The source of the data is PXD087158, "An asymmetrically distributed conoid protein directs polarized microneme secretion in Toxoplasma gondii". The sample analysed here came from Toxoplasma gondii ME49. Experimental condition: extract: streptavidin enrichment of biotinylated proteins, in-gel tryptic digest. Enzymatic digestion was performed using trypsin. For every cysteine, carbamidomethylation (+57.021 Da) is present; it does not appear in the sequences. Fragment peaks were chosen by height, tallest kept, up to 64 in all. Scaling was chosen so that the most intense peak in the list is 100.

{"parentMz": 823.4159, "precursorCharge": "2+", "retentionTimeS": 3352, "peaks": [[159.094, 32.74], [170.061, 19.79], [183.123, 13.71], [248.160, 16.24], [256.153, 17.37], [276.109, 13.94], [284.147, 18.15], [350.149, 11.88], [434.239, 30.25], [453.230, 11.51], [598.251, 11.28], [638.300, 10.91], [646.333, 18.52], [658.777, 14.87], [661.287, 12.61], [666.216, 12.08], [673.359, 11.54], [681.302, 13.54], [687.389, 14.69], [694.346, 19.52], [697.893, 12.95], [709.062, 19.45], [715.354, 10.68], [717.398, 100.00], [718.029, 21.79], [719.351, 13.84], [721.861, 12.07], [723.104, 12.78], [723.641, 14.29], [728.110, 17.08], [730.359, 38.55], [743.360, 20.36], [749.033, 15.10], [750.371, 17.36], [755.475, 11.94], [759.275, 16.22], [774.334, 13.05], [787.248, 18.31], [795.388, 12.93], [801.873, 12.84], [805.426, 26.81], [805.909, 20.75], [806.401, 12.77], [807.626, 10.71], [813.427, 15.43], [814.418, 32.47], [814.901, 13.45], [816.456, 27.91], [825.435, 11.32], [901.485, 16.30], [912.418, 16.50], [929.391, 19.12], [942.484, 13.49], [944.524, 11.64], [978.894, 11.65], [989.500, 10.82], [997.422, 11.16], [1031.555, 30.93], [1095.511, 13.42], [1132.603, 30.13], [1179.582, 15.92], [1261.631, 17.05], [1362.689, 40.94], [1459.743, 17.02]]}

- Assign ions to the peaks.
  717.398 is y6, 1362.689 is y12, 159.094 is W immonium, 814.418 is prec-18^2+, 1031.555 is y9, 434.239 is y3, 1132.603 is y10, 816.456 is y7, 1261.631 is y11, 1459.743 is y13, 912.418 is b8-17, 248.160 is y2, 814.901 is prec-17^2+, 1095.511 is b10-18, 721.861 is y13-17^2+, 944.524 is y8

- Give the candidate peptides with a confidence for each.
  WPTETSQVPSVWTK, probability 0.99

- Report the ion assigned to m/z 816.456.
  mz=816.456; ion=y7; description=the last 7 residues (VPSVWTK), charge 1+